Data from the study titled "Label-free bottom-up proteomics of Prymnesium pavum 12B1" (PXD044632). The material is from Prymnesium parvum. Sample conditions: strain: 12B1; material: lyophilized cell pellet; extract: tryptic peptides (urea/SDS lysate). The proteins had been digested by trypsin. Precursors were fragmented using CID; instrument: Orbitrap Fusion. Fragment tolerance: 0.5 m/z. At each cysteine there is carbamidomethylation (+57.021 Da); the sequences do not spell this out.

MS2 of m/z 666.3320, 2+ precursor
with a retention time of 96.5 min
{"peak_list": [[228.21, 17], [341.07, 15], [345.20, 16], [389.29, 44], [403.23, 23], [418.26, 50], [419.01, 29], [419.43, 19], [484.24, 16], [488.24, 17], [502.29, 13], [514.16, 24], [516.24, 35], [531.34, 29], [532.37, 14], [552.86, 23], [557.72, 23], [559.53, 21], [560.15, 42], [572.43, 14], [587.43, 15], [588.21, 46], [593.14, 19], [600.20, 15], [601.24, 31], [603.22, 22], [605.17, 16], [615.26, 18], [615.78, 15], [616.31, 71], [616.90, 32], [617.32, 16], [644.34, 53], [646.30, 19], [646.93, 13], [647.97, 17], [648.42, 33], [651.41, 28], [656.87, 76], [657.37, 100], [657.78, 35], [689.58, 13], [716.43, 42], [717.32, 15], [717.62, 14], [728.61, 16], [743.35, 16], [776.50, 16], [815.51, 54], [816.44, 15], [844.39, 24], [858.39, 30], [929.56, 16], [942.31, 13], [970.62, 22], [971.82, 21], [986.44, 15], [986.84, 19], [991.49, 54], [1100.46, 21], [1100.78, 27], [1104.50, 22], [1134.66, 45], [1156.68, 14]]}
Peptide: GVALFDQSYFGK
Chance of being right: 98%
Elemental formula: C63H90N14O18; Monoisotopic mass: 1330.6558 Da; Precursor mass error: -4.7 ppm; Protein: Dimethylglycine dehydrogenase (AB1Y20_013648, A0AB34IIU9); Position in protein: 566-577; Protein's organism: Prymnesium parvum; Measured neutral mass: 1330.649 Da; Residues the ladder does not order: G1-V2, Y9-K12
Ion assignments: 657.37 = prec-H2O 2+; 991.49 = y(8); 588.21 = y(10) 2+; 601.24 = y(5); 844.39 = y(7); 514.16 = y(4); 552.86 = y(9) 2+; 1104.50 = y(9); 603.22 = b(6); 488.24 = b(5); 228.21 = b(3); 341.07 = b(4)